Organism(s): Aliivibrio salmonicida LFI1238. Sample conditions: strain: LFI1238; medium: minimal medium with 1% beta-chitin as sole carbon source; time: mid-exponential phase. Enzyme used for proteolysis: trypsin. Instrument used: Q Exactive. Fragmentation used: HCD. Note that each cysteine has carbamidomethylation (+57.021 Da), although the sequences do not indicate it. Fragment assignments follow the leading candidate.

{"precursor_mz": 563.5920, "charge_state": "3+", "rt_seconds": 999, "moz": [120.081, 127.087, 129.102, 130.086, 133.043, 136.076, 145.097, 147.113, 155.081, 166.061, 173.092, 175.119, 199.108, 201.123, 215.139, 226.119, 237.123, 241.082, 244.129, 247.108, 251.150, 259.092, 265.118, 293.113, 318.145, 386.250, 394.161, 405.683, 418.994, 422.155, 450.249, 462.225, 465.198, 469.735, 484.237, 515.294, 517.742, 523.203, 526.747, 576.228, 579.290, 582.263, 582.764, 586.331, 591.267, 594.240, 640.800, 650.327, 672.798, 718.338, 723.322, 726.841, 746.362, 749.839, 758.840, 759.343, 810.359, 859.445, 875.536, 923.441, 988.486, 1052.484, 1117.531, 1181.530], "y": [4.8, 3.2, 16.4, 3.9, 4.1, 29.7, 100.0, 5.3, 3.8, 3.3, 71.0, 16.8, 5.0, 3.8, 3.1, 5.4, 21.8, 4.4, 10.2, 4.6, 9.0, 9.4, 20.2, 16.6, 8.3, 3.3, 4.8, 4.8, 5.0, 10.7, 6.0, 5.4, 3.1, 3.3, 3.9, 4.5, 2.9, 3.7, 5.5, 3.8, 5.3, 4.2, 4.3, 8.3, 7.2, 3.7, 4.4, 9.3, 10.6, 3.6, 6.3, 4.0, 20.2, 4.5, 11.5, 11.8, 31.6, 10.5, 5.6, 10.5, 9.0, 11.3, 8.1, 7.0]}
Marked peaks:
ion	m/z
y1+	175.119
y3+	450.249
y4+	579.290
y5+	650.327
y6+	810.359
y6++	405.683
y7+	923.441
y7++	462.225
y8+	1052.484
y8++	526.747
y9+	1181.530
y9++	591.267
y10++	672.798
y11++	723.322
y12++	758.840
b2+	173.092
b3+	244.129
y3-CH4SO+	386.250
y4-CH4SO+	515.294
y5-CH4SO+	586.331
y6-CH4SO+	746.362
y7-CH4SO+	859.445
y8-CH4SO+	988.486
y8-H2O++	517.742
y9-CH4SO+	1117.531
y9-H2O++	582.263
y10-CH4SO++	640.800
y12-CH4SO++	726.841
y12-H2O++	749.839
b2-H2O+	155.081
b3-H2O+	226.119
a2+	145.097
internal TY-CO	237.123
internal EE-H2O	241.082
internal TY-H2O	247.108
internal EE	259.092
internal TY	265.118
internal YE	293.113
internal TYE	394.161
internal YEE	422.155
internal ATYE	465.198
internal TYEE	523.203
imm. C(cam)	133.043
imm. Y	136.076
y9-H2O++ M+1	582.764
y12++ M+1	759.343
Putative peptide: TAATYEEICAEM[Oxidation]KR
Est. probability: 0.99
Next best: none
Matched intensity: 86%
Backbone bonds with an ion: 11 of 13
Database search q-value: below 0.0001
Organism: Aliivibrio salmonicida
Neutral mass: 1687.754 Da
Residues the ladder does not order: T1-A2, M12-K13